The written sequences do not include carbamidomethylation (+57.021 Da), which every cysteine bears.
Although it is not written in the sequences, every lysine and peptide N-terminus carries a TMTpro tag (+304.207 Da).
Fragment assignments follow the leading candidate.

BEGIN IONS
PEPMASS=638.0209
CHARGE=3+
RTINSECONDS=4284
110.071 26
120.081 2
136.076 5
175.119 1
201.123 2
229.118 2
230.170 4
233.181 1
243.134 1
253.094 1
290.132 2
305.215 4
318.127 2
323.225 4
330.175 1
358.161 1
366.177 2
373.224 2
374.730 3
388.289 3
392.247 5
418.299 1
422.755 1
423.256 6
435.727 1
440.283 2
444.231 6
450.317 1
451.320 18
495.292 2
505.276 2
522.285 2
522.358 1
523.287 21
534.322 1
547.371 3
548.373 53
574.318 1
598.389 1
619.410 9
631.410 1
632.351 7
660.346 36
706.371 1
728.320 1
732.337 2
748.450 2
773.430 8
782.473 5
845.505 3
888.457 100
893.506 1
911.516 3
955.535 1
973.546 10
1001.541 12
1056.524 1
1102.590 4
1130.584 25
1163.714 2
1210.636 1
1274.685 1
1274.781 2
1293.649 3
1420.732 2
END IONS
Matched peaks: y1 +K = 451.32 | y2 +P = 548.37 | y3 +A = 619.41 | y4 +Y = 782.47 | y5 +E = 911.52 | b1 +S = 392.25 | b2 +M = 523.29 | b3 +H = 660.35 | b4 +L = 773.43 | b5 +D = 888.46 | b6 +I = 1001.54 | b7 +E = 1130.58 | b8 +Y = 1293.65 | y5-18 = 893.51 | b2-18 = 505.28 | b5-18^2+ = 435.73 | a2 = 495.29 | a6 = 973.55 | a7 = 1102.59 | precursor-17^3+ = 632.35 | internal LD-28 = 201.12 | internal LD = 229.12 | internal IE = 243.13 | internal DIE = 358.16 | internal HLD = 366.18 | imm H = 110.07 | imm Y = 136.08 | whole tag = 305.22
Suggested sequence: SMHLDIEYAPK [firm]
PTMs: only the fixed ones
Chemical formula: C74[13C]14H140N16[15N]4O24S
Error: -0.7 ppm
Explained intensity: 83%

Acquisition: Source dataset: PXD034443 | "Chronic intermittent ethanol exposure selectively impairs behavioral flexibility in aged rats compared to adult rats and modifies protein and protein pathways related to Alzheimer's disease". Derived from Rattus norvegicus. Sample details: material: hippocampus; time: young adult (8 weeks old at start); tmt mix: ethanol gavage and water gavage rats; fraction: 3. The digesting enzyme was trypsin. Data acquired on Q Exactive HF.